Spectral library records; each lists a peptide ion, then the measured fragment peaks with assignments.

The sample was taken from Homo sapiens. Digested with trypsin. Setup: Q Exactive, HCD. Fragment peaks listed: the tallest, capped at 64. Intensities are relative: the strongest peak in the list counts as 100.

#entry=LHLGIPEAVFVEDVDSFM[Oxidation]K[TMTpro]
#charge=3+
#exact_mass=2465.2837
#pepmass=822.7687
m/z | 相対強度 | 帰属
101.07 | 6 | 
110.07 | 19 | imm(H)
120.08 | 100 | imm(F)
136.08 | 10 | 
166.06 | 9 | 
183.15 | 15 | 
185.09 | 5 | 
187.11 | 9 | int. DV-CO
199.11 | 6 | int. PE-CO
201.12 | 5 | int. VE-CO
207.11 | 11 | 
214.09 | 6 | 
215.10 | 6 | int. DV
219.15 | 22 | int. VF-CO
223.16 | 9 | a2
227.10 | 16 | int. PE
229.12 | 8 | int. VE
230.11 | 6 | 
230.17 | 11 | 
234.12 | 13 | 
245.08 | 7 | int. ED
247.14 | 15 | int. VF
251.15 | 46 | b2
267.68 | 10 | y2-CH4SO++
298.14 | 31 | int. PEA
299.68 | 7 | y2++
305.21 | 17 | tag ion
308.17 | 7 | int. HLG
336.17 | 15 | 
341.22 | 5 | 
344.15 | 12 | int. VED
364.23 | 19 | b3
369.21 | 7 | 
388.29 | 14 | 
393.26 | 7 | a4
397.21 | 14 | int. GIPE
416.24 | 8 | b8++
421.26 | 39 | b4
451.32 | 72 | y1
491.21 | 7 | int. FVED
506.35 | 21 | a5
524.70 | 11 | 
534.34 | 44 | b5
544.28 | 7 | int. PEAVF
548.37 | 79 | 
598.35 | 28 | y2
681.43 | 13 | y3-CH4SO
724.22 | 16 | 
745.42 | 7 | y3
760.44 | 8 | b7
768.46 | 16 | y4-CH4SO
817.46 | 6 | 
831.47 | 31 | b8
837.31 | 5 | 
883.48 | 18 | y5-CH4SO
894.33 | 6 | 
930.54 | 33 | b9
947.48 | 8 | y5
951.35 | 40 | 
1077.61 | 14 | b10
1133.49 | 12 | 
1161.48 | 17 | 
1246.57 | 7 | 
1274.57 | 8 | 
//
Chance of being right: 99%

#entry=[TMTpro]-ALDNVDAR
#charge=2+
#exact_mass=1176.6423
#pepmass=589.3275
m/z | 相対強度 | 帰属
101.07 | 2 | 
102.06 | 3 | 
110.07 | 9 | 
112.09 | 5 | imm(R-NH3)
114.07 | 5 | 
115.09 | 3 | 
116.07 | 4 | 
120.08 | 3 | 
136.06 | 4 | 
136.08 | 8 | 
155.08 | 2 | 
158.08 | 1 | 
158.09 | 10 | y1-NH3
159.08 | 2 | int. DA-CO
161.09 | 4 | 
175.12 | 25 | y1
185.09 | 4 | 
186.09 | 1 | 
186.12 | 4 | int. NV-CO
187.07 | 1 | int. DA
187.11 | 2 | 
211.12 | 2 | 
213.09 | 2 | 
214.12 | 2 | int. NV
229.13 | 8 | y2-NH3
230.08 | 2 | int. DN
230.17 | 4 | 
232.18 | 1 | 
233.18 | 3 | 
242.11 | 2 | 
246.16 | 100 | y2
249.16 | 2 | 
305.21 | 7 | tag ion
329.15 | 2 | int. DNV
343.16 | 2 | int. LDN
344.16 | 3 | y3-NH3
348.26 | 4 | a1
361.18 | 3 | y3
376.25 | 10 | b1
388.29 | 2 | 
418.26 | 2 | 
419.26 | 2 | 
436.27 | 15 | 
443.23 | 1 | y4-NH3
451.32 | 10 | 
460.25 | 1 | y4
469.29 | 4 | 
489.34 | 5 | b2
514.25 | 1 | 
522.36 | 2 | 
557.27 | 4 | y5-NH3
574.29 | 23 | y5
604.36 | 10 | b3
689.32 | 2 | y6
718.40 | 9 | b4
800.31 | 1 | 
802.40 | 2 | y7
932.50 | 5 | b6
999.49 | 5 | 
1005.51 | 3 | 
1016.51 | 17 | 
1021.53 | 2 | 
1022.53 | 9 | 
1023.53 | 10 | 
//
Chance of being right: 99%